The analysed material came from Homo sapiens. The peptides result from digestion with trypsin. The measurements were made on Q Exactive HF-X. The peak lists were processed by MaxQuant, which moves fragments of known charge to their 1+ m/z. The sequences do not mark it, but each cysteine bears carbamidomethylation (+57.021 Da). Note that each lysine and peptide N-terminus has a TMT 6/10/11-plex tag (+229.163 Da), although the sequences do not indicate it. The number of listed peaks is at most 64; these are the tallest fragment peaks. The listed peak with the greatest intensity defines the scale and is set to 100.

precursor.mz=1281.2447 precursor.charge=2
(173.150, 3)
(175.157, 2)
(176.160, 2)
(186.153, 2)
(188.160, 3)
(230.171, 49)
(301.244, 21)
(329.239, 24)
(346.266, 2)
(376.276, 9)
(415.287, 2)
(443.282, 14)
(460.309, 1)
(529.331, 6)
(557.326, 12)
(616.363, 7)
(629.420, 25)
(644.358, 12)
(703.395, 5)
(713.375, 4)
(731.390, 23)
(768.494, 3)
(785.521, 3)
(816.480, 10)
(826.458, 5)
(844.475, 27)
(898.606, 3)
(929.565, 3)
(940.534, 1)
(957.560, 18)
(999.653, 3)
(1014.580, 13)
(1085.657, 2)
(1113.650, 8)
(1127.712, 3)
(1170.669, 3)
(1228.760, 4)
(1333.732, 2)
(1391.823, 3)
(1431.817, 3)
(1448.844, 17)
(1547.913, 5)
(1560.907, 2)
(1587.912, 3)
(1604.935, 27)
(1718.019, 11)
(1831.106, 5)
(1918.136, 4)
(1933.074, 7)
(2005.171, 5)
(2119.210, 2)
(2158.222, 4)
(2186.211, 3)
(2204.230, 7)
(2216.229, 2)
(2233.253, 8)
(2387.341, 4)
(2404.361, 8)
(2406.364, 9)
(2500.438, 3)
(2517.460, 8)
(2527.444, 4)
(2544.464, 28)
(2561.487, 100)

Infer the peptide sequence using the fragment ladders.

A neutral mass of 2560.475 Da follows from the precursor at m/z 1281.2447 with charge 2+.

Reading the y ions from the C-terminus, with water plus a proton (19.018) as the start:
y1 376.276: +357.258 = K(+229.16)
y 629.420: +253.144 = a gap that may be P + R (this step gives no order)
y 785.521: +156.101 = R
y 898.606: +113.085 = L/I
y 999.653: +101.047 = T
y 1127.712: +128.059 = Q
y 1228.760: +101.048 = T
y 1391.823: +163.063 = Y
y 1448.844: +57.021 = G
y 1547.913: +99.069 = V
y 1604.935: +57.022 = G
y 1718.019: +113.084 = L/I
y 1831.106: +113.087 = L/I
y 1918.136: +87.030 = S
y 2005.171: +87.035 = S
y 2119.210: +114.039 = N
y 2233.253: +114.043 = N
Between the last y ion and the whole peptide (MH+): 328.23 = V with the terminal +229.16

The b ladder begins at 1.007 (a proton) and is read from the N-terminus:
b1 329.239: +328.232 = V with the terminal +229.16
b2 443.282: +114.043 = N
b3 557.326: +114.044 = N
b4 644.358: +87.032 = S
b5 731.390: +87.032 = S
b6 844.475: +113.085 = L/I
b7 957.560: +113.085 = L/I
b8 1014.580: +57.020 = G
b9 1113.650: +99.070 = V
b10 1170.669: +57.019 = G
b11 1333.732: +163.063 = Y
b 1933.074: +599.342 = a gap (residues unknown)
b 2186.211: +253.137 = a gap that may be P + R (this step gives no order)
End of the b ladder to MH+ - H2O: 357.26 = K(+229.16)

So far the sequence reads VNNSSLLGVGYTQTLR[253.137]K, with masses in place of the unread parts. L stands for leucine or isoleucine, which have the same mass.

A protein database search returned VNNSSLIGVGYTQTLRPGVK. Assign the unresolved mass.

253.137 = PGV (calculated 253.143)
The peptide's calculated mass is 2560.474 Da.

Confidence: 99%
Ion assignments: 230.171 is intact tag | 301.244 is a1 | 329.239 is b1 | 376.276 is y1 | 415.287 is a2 | 443.282 is b2 | 529.331 is a3 | 557.326 is b3 | 616.363 is a4 | 629.420 is y4 | 644.358 is b4 | 703.395 is a5 | 713.375 is b5-H2O | 731.390 is b5 | 768.494 is y5-NH3 | 785.521 is y5 | 816.480 is a6 | 826.458 is b6-H2O | 844.475 is b6 | 898.606 is y6 | 929.565 is a7 | 940.534 is b7-NH3 | 957.560 is b7 | 999.653 is y7 | 1014.580 is b8 | 1085.657 is a9 | 1113.650 is b9 | 1127.712 is y8 | 1170.669 is b10 | 1228.760 is y9 | 1333.732 is b11 | 1391.823 is y10 | 1431.817 is y11-NH3 | 1448.844 is y11 | 1547.913 is y12 | 1587.912 is y13-NH3 | 1604.935 is y13 | 1718.019 is y14 | 1831.106 is y15 | 1918.136 is y16 | 1933.074 is b16 | 2005.171 is y17 | 2119.210 is y18 | 2158.222 is a19 | 2186.211 is b19 | 2216.229 is y19-NH3 | 2233.253 is y19 | 2561.487 is p